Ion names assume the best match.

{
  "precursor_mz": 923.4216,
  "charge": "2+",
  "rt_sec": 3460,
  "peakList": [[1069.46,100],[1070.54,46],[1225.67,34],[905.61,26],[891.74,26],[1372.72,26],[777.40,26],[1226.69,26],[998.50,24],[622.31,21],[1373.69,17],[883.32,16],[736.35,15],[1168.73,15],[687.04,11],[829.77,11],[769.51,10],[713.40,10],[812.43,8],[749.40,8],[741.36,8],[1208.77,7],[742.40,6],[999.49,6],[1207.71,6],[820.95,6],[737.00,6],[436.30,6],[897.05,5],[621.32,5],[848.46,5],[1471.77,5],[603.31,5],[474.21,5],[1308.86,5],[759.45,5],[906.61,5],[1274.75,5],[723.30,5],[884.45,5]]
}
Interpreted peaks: y4 (436.30), y6 +GE (622.31), y7 +F (769.51), y8 +N (883.32), y9 +D (998.50), y10 +A (1069.46), y11 +V (1168.73), y12 +G (1225.67), y13 +M[Oxidation] (1372.72), y13^2+ (687.04), y14 +V (1471.77), y14^2+ (736.35), y16^2+ +GE (829.77), b5 (474.21), b6 +M[Oxidation] (621.32), b8 +GV (777.40), b9 +A (848.46), y12-NH3 (1208.77), b6-H2O (603.31), b8-H2O (759.45), a8 (749.40), y8 iso1 (884.45), y9 iso1 (999.49), y10 iso1 (1070.54), y12 iso1 (1226.69), y13 iso1 (1373.69)
Peptide matches:
#1 STGEVM[Oxidation]GVADNFGEAFAK, confident, 99%
Elemental formula: C79H120N20O29S
Backbone bonds with an ion: 11 of 17
Protein: Carbamoyl phosphate synthase large chain (carB, A0A4Q0T181)
Order taken from the database: S1-T2, G3-E4, G13-E14, A15-K18

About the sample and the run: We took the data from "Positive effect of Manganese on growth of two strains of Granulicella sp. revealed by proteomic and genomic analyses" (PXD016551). The analysed material came from Granulicella sp. Sample conditions: strain: WH15; genome: CP042596; material: cells (cytosolic protein extract); time: day 4 of growth; medium: PSYL5 medium. Peptides were generated by digestion with trypsin. Instrument used: LTQ Orbitrap Velos. Fragmentation used: CID. Low-resolution MS/MS; allow 0.5 m/z on fragment masses.